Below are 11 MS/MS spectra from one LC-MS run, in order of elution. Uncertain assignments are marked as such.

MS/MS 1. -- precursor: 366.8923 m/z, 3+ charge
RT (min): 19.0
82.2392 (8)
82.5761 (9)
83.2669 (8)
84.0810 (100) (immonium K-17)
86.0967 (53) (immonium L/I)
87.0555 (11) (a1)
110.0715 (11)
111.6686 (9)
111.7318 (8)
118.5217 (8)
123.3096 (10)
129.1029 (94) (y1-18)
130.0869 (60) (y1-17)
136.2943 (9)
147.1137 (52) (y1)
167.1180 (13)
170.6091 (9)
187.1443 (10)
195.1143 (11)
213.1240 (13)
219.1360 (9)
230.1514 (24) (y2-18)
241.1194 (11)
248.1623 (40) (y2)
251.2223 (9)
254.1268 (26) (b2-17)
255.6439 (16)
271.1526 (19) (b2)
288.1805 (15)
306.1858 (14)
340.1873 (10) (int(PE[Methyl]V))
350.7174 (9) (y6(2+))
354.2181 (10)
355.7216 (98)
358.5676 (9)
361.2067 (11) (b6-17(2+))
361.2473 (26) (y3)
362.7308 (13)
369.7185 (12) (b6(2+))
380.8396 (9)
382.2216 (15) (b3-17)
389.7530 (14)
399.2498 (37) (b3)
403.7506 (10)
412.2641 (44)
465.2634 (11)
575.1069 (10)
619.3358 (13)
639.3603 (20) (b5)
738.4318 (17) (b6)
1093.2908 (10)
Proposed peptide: NRKPE[Methyl]VITK [0.90]
Theoretical neutral mass: 1097.6557 Da | Share of listed intensity explained: 58% | Cleavages seen: 6 of 8 | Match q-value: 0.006 | Neutral mass: 1097.655 Da | Stretches of unproven order: N1-R2, P4-E5

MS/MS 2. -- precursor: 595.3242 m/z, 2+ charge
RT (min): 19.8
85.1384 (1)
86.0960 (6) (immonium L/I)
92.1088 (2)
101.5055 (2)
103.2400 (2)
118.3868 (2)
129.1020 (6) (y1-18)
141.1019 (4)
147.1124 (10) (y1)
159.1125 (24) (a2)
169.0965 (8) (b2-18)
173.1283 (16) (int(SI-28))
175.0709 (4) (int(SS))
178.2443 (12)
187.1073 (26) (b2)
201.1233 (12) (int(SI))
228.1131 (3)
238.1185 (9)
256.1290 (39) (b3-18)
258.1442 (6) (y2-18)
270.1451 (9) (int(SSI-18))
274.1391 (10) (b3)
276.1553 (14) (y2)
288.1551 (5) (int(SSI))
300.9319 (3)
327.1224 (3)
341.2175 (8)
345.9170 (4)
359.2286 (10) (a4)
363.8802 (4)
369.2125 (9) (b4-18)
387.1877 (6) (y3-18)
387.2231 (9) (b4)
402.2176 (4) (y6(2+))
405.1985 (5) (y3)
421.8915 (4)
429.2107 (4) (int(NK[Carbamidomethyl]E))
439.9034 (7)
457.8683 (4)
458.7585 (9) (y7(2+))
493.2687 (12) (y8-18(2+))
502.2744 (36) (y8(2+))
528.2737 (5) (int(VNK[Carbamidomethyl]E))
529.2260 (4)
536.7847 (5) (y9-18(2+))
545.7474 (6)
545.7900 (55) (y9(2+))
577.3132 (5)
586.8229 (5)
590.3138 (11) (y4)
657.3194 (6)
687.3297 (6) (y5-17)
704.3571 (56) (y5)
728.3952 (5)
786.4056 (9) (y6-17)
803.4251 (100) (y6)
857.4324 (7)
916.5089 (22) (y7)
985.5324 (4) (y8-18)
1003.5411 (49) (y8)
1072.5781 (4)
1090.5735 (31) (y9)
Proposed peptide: VSSIVNK[Carbamidomethyl]EEK [0.75] / something else [0.25]
Neutral mass: 1188.634 Da

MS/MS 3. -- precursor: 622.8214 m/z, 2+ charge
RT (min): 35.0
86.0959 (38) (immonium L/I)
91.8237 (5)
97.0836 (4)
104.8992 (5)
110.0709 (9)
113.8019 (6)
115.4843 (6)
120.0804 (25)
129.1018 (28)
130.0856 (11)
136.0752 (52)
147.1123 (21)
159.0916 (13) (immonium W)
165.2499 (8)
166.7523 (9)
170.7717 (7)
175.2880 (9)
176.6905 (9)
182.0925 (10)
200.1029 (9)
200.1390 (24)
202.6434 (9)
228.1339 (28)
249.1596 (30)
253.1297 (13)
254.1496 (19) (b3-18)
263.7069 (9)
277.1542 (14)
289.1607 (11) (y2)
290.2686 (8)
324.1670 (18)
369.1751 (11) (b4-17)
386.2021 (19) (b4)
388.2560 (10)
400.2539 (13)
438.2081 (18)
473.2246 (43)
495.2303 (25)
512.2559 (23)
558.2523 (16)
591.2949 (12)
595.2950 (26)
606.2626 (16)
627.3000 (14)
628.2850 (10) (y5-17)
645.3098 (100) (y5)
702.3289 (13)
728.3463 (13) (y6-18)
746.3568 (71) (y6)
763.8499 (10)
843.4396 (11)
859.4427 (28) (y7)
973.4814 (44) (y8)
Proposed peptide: ASLNITP[Oxidation]GWNR [0.45] / ASLNITPGW[Oxidation]NR [0.25] / something else [0.30]
The doubt is over which residue is modified.
Neutral mass: 1243.628 Da

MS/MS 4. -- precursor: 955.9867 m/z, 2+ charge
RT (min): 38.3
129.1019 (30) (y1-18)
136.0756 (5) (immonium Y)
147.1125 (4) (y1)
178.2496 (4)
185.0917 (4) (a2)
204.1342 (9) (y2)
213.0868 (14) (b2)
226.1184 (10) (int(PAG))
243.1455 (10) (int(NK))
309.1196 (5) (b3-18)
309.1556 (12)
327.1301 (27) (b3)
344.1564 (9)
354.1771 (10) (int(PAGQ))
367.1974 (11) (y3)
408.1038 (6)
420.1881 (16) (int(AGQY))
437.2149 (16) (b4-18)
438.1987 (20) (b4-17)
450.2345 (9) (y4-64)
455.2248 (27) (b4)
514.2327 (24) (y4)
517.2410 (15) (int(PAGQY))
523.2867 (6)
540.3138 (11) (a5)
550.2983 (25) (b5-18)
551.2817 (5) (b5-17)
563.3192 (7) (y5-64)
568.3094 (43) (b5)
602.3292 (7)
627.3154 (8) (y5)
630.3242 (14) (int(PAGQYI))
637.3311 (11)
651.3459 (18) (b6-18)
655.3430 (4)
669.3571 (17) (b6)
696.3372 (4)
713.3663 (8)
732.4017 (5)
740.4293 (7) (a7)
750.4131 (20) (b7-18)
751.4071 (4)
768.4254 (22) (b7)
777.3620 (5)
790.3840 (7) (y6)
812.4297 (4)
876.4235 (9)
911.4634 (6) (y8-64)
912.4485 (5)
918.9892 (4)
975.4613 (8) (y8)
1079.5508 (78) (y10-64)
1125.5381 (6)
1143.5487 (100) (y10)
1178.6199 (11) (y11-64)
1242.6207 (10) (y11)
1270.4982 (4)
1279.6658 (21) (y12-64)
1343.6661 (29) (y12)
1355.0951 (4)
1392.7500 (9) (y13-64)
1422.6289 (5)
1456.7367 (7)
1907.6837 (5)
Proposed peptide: [Delta:H(2)C(2)]-EGNKITVPAGQYIM[Oxidation]YGK [0.90]
Theoretical neutral mass: 1909.9608 Da | Share of listed intensity explained: 84% | Cleavages seen: 13 of 16 | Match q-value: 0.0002 | Neutral mass: 1909.959 Da | Stretches of unproven order: E1-G2, P8-A9, G10-Q11

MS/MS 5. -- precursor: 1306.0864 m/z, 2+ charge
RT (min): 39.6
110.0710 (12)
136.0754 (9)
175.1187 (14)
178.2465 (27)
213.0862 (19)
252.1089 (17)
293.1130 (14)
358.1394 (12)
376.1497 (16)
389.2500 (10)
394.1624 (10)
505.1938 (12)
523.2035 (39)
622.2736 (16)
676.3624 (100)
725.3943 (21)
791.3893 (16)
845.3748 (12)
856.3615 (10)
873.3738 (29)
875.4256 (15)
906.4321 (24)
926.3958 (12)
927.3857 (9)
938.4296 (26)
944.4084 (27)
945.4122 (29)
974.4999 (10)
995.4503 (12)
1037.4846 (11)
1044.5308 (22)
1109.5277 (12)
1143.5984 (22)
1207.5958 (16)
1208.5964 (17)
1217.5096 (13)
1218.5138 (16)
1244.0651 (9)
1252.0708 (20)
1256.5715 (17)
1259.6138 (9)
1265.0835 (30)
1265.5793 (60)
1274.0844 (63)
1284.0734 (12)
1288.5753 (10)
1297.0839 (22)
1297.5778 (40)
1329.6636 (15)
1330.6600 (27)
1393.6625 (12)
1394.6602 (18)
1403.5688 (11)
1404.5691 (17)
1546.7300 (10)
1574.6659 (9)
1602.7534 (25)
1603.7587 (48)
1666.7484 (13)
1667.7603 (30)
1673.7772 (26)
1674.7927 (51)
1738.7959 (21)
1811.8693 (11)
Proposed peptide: no confident match
Neutral mass: 2610.158 Da

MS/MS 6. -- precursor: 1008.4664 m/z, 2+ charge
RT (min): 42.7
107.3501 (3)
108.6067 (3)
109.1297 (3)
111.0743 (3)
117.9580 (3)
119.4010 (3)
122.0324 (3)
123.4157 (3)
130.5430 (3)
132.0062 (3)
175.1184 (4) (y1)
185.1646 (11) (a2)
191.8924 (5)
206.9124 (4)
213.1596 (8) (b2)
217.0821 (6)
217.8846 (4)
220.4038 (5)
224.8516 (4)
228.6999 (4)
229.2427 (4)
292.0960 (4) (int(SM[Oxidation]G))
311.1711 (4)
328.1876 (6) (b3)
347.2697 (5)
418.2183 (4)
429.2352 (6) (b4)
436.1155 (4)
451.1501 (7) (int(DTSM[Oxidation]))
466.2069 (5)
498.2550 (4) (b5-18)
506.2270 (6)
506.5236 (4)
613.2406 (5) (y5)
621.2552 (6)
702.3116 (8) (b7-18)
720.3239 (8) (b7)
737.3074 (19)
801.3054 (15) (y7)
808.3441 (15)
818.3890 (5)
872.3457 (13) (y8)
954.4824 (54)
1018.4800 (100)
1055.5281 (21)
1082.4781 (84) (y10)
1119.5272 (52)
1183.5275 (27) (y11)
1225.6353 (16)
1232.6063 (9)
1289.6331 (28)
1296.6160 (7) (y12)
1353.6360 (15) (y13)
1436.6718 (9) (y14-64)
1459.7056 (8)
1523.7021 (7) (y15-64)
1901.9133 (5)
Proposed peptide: VIDTSM[Oxidation]GLTPLAGMMM[Dioxidation]GSR [0.45] / VIDTSM[Oxidation]GLTPLAGMM[Dioxidation]MGSR [0.45] / something else [0.10]
The doubt is over which residue is modified.
Source protein: Acetate kinase (ackA, A0A1P8JJ29) | Residues: 223-241 | Organism: Prevotella intermedia | Neutral mass: 2014.918 Da

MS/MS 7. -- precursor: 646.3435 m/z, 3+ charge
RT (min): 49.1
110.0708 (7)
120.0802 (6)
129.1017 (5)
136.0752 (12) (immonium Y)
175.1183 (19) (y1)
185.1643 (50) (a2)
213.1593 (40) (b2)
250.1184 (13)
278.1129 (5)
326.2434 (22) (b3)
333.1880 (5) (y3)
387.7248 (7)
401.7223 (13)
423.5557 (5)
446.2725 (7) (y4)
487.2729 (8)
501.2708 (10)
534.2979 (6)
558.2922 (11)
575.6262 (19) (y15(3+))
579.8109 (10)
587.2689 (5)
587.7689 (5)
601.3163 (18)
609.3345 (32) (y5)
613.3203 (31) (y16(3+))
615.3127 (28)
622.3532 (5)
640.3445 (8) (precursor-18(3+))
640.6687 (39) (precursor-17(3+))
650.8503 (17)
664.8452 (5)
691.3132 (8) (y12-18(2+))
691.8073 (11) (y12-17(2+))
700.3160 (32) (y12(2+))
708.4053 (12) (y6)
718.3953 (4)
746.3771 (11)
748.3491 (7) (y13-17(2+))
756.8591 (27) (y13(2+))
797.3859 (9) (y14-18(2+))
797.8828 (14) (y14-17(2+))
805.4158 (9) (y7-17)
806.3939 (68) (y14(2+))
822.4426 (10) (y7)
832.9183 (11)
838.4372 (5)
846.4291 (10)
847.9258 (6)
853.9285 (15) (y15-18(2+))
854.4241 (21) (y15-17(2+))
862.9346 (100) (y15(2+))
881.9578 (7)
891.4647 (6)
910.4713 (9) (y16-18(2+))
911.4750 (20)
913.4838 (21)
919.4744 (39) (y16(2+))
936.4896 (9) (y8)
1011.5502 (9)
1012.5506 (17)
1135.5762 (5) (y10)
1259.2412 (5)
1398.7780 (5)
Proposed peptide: VLLVLPEAQNNVYLSAR and a calcium ion in place of two protons (+37.947 Da), position not fixed by the fragments [0.90]
Source protein: Large ribosomal subunit protein uL4 (rplD, A0A0S3UJA6) | Residues: 153-169 | Organism: Prevotella intermedia | Neutral mass: 1936.009 Da

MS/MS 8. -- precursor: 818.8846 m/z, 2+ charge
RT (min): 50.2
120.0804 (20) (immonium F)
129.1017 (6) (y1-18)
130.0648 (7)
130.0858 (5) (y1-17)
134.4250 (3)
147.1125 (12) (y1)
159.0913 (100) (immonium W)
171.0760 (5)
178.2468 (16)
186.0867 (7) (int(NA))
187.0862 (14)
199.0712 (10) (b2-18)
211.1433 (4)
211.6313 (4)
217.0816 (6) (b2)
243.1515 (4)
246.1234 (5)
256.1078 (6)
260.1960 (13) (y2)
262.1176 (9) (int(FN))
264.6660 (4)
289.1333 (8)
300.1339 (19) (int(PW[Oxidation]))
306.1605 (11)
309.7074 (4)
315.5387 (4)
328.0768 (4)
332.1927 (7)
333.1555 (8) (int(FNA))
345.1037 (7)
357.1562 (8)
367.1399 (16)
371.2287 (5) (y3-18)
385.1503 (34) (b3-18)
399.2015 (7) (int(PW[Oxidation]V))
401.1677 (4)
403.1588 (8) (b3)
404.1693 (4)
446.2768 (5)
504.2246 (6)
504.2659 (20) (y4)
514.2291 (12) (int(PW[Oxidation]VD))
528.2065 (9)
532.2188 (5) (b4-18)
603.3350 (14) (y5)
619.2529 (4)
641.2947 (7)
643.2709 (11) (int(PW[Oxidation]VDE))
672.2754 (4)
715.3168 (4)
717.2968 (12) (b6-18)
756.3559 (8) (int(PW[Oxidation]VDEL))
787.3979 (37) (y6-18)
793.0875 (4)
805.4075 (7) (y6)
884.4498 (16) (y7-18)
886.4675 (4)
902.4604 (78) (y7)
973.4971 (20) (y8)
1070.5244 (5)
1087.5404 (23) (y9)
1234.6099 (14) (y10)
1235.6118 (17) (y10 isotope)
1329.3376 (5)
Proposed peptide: ESWFNAPW[Oxidation]VDELK [0.75] / something else [0.25]
Neutral mass: 1635.755 Da

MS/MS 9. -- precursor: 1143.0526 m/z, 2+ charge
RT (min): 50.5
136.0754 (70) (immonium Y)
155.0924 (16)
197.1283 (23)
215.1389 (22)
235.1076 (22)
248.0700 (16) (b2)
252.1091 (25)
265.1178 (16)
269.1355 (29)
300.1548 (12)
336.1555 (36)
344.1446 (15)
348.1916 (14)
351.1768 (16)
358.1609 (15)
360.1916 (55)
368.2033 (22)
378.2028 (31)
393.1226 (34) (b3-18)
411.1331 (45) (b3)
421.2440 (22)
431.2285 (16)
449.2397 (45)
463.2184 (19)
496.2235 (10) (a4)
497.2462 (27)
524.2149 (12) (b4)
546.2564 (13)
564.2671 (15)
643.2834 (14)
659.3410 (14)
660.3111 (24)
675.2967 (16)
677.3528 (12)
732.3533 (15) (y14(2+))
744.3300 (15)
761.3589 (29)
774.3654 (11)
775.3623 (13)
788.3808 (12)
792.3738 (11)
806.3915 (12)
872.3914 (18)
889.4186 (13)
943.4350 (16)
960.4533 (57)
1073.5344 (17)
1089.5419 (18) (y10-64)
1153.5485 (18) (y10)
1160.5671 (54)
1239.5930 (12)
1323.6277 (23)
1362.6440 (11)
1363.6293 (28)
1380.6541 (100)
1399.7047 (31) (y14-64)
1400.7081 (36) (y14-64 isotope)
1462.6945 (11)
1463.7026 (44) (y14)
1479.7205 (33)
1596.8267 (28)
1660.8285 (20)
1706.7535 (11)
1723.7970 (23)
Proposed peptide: C[Carbamidomethyl]SYITPVPGGVGPMTIC[Carbamidomethyl]SLM[Oxidation]K selected as M+1 [0.20] / C[Carbamidomethyl]SYITPVPGGVGPM[Oxidation]TIC[Carbamidomethyl]SLMK selected as M+1 [0.20] / something else [0.60]
The doubt is over which residue is modified.
Neutral mass: 2284.091 Da (M+1 peak)

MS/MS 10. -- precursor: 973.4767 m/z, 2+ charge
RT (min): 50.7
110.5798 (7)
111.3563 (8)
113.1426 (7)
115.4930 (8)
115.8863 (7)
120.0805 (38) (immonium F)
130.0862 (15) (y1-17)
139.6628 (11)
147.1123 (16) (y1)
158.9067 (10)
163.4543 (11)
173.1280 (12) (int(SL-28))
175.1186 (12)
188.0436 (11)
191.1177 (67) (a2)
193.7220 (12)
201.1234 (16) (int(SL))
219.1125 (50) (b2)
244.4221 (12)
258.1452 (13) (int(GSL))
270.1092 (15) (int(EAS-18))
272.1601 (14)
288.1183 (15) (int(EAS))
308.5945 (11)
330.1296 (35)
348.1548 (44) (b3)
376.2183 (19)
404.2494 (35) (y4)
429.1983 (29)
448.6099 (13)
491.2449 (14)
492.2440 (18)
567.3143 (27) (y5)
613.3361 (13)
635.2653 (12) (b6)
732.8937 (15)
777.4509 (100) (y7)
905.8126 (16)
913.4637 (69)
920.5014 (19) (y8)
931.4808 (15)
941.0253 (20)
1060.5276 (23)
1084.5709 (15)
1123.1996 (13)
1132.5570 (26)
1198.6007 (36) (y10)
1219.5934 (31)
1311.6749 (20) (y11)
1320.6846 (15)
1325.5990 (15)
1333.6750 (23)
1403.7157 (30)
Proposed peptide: AFEASELDYE[Methyl]PLYGSLK [0.90]
Theoretical neutral mass: 1944.9357 Da | Share of listed intensity explained: 47% | Cleavages seen: 9 of 16 | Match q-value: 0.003 | Neutral mass: 1944.939 Da | Stretches of unproven order: A1-F2, A4-E6, D8-Y9, P11-L12, G14-L16

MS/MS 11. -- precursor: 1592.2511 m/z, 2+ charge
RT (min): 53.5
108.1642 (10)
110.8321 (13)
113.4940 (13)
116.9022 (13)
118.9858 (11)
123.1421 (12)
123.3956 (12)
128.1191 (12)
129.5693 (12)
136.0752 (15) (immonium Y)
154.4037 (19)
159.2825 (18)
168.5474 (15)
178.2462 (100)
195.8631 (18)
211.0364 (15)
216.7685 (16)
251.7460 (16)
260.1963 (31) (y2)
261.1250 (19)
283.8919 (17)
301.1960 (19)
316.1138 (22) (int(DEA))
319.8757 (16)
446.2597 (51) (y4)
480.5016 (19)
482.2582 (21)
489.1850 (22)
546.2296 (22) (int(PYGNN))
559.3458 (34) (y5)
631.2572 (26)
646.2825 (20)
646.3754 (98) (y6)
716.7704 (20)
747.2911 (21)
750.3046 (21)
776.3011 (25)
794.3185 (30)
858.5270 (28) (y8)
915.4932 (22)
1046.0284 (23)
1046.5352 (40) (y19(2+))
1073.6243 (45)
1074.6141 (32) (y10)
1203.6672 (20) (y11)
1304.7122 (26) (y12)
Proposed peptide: YAEIDEAMPAPYGNNELTETN[Deamidated]VISIADLK selected as M+1 [0.65] / YAEIDEAMPAPYGNN[Deamidated]ELTETNVISIADLK selected as M+1 [0.15] / YAEIDEAMPAPYGN[Deamidated]NELTETNVISIADLK selected as M+1 [0.10] / something else [0.10]
Source protein: Uncharacterized protein (CTM46_07165, A0A2D3LLK9) | Residues: 24-52 | Organism: Prevotella intermedia | Neutral mass: 3182.488 Da (M+1 peak)

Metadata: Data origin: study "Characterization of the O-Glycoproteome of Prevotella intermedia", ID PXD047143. The specimen is from Prevotella intermedia ATCC 25611 = DSM 20706. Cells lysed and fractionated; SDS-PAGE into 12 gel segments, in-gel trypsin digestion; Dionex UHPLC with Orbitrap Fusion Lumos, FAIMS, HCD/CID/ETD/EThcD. Conditions of this sample: strain: ATCC 25611. Protein cleavage by trypsin. The spectra were recorded on Orbitrap Fusion Lumos.